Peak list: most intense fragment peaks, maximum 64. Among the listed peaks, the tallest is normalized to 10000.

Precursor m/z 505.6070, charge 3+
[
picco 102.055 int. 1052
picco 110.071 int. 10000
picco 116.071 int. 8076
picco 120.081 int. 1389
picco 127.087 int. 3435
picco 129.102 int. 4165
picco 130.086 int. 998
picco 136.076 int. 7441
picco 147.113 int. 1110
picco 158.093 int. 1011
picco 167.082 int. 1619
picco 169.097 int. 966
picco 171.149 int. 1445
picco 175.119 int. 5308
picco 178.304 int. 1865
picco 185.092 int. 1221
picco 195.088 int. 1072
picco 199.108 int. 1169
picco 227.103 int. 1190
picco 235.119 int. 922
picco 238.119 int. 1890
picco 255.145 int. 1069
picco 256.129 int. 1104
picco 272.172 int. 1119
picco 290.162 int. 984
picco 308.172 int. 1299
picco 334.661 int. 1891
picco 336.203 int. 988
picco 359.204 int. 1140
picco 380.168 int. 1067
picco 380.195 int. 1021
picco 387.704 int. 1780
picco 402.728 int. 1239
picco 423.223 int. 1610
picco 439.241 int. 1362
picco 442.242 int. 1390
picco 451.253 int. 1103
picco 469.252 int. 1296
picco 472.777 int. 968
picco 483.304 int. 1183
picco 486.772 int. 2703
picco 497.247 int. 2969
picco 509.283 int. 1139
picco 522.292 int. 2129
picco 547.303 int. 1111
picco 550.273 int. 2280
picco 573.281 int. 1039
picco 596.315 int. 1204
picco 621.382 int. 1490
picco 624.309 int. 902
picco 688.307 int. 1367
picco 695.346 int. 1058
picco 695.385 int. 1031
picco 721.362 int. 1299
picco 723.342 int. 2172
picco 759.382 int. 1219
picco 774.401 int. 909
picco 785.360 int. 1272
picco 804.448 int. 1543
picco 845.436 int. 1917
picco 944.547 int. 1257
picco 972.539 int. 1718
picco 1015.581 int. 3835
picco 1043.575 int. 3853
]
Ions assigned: {"y1 +P": 116.07, "b3 +VVH": 336.20, "b7": 804.45, "b7++": 402.73, "b8++ +P": 451.25, "b9 +A": 972.54, "b9++": 486.77, "b10 +A": 1043.58, "b10++": 522.29, "y2-H2O": 199.11, "a2": 171.15, "a9": 944.55, "a10": 1015.58, "internal APS-H2O": 238.12, "internal APS": 256.13, "internal PNPA": 380.20, "internal TRPN": 469.25, "imm H": 110.07}
Plausible peptides:
#1 VVHTRPNPAAPSATP	0.90
Molecular formula: C66H107N21O20
Explained intensity: 38%
Backbone bonds with an ion: 6 of 14
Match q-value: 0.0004
Protein: Probable imidazolonepropionase (O3P69_006903, A0AAW0U1G8)
Species: Scylla paramamosain
Observed mass: 1513.799 Da

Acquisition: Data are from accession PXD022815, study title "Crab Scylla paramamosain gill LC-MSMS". Source organism: Scylla paramamosain. The digest was prepared with trypsin. Tandem mass spectra were obtained on Orbitrap Fusion Lumos by means of HCD fragmentation.